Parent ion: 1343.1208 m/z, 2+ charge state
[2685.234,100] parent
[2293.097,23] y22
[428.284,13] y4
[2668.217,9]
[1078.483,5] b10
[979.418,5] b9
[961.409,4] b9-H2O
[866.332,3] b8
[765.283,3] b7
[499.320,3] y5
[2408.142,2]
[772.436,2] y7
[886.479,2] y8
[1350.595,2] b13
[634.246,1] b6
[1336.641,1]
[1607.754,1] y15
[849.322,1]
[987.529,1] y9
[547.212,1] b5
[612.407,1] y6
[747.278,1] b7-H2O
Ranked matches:
1) DYNPGSMTIVSNASC[+57.0215]TTNC[+57.0215]LAPLAK | 0.99
Modified residues: carbamidomethylation on C15 and carbamidomethylation on C19 | Elemental formula: C111H181N31O40S3 | Precursor mass error: +1.0 ppm | Intensity explained: 92% | Backbone bonds with an ion: 14 of 24 | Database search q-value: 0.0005 | From protein: Glyceraldehyde-3-phosphate dehydrogenase, testis-specific (Gapdhs, Q64467) | Residues: 242-266 | Taxon: Mus musculus | Residues whose order the peaks leave open: D1-N3, P4-G5, S11-A13, S14-T16, P22-K25

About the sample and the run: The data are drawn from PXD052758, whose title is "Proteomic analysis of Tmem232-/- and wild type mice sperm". Organism(s): Mus musculus. Recorded for this sample: material: sperm from caudal epididymis; time: 8 weeks old; multiplexed genotypes: Tmem232 knockout and wild type. enzyme=trypsin. Tandem mass spectra were obtained on timsTOF Pro. The software merged each recognised isotope cluster into one peak at charge 1.